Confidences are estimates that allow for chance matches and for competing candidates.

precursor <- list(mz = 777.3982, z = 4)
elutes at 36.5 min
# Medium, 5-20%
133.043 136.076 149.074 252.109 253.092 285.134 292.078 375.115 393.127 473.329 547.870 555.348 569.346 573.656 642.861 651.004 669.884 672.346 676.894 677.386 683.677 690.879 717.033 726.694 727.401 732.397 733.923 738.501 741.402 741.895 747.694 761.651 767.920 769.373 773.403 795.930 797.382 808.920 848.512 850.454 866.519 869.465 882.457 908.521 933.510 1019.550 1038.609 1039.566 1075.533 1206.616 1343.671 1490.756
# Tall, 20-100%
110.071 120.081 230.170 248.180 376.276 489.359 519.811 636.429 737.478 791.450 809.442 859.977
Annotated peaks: 110.071: immonium H, 376.276: y1, 230.170: intact tag, 120.081: immonium F, 489.359: y2, 737.478: y4, 636.429: y3, 519.811: b7²⁺, 866.519: y5, 1206.616: y8, 808.920: b12²⁺, 133.043: immonium C(cam), 569.346: b8²⁺, 672.346: y9²⁺, 773.403: b11²⁺, 285.134: internal FH, 253.092: internal HD, 1343.671: y9, 1038.609: b7, 642.861: b9²⁺, 882.457: b13²⁺, 848.512: y5-H2O, 747.694: b17³⁺, 1490.756: y10
Proposed peptide: (+229.16)-LVRPEVDVM(+15.99)C(+57.02)TAFHDNE(-18.01)ETFLK(+229.16)
Confidence: 0.45
Other contenders: (+229.16)-LVRPEVDVM(+15.99)C(+57.02)TAFHD(-18.01)NEETFLK(+229.16) 0.40
Localization is not certain.
Taxon: Homo sapiens

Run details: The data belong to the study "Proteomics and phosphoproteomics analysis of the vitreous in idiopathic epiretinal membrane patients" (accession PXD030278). The sample was sourced from Homo sapiens. Digested with trypsin. Acquisition details: instrument Orbitrap Exploris 480, fragmentation HCD.